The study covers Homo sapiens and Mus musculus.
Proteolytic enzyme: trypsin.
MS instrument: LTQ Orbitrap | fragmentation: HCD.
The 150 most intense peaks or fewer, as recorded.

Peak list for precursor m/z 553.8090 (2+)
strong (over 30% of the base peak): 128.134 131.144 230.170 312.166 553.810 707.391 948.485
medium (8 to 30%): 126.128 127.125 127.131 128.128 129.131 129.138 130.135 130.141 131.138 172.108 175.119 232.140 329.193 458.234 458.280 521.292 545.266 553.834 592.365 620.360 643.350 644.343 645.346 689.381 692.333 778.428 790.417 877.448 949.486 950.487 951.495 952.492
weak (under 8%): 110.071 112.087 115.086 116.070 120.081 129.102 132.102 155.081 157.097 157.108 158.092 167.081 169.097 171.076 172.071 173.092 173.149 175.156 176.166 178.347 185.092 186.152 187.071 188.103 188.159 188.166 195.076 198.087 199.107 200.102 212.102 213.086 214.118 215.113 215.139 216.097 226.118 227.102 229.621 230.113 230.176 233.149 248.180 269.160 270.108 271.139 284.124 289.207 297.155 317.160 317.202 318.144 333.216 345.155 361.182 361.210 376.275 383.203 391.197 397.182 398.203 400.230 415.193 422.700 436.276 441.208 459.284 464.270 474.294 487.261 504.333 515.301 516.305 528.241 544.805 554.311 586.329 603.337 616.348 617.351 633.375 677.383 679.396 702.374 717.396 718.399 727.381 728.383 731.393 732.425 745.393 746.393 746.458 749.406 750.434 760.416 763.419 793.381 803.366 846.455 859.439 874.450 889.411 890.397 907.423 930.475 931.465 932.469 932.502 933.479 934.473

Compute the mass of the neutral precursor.
The calculation (m/z − 1.00728) × 2 returns 1105.603 Da.

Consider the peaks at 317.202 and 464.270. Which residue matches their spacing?
Difference 147.068, in line with phenylalanine (F) (residue mass 147.068).

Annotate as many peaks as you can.
175.119 y1 +R, 232.140 y2 +G, 329.193 y3 +P, 400.230 y4 +A, 487.261 y5 +S, 586.329 y6 +V, 643.350 y7 +G, 790.417 y8 +F, 317.202 b1 +[+229.1629]-S, 464.270 b2 +F, 521.292 b3 +G, 620.360 b4 +V, 707.391 b5 +S, 778.428 b6 +A, 932.502 b8 +PG, 157.108 y1-H2O, 158.092 y1-NH3, 215.113 y2-NH3, 312.166 y3-NH3, 383.203 y4-NH3, 689.381 b5-H2O, 760.416 b6-H2O, 289.207 a1, 436.276 a2, 592.365 a4, 679.396 a5, 750.434 a6, 544.805 precursor-H2O++, 553.810 precursor++, 226.118 int(APG), 391.197 int(FGVS), 112.087 Imm-R-NH3, 120.081 Imm-F, 230.170 tag ion, 126.128 reporter ion, 127.125 reporter ion, 127.131 reporter ion, 128.128 reporter ion, 128.134 reporter ion, 129.131 reporter ion, 129.138 reporter ion, 130.135 reporter ion, 130.141 reporter ion, 131.138 reporter ion, 131.144 reporter ion, 554.311 precursor++ iso1

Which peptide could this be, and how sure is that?
1) [+229.1629]-SFGVSAPGR: 0.99

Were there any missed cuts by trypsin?
None were missed.

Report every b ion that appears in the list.
b1, b2, b3, b4, b5, b6 and b8.

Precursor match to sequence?
Theoretical m/z 553.8114; mass error -4.4 ppm.

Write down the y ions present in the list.
y1, y2, y3, y4, y5, y6, y7 and y8.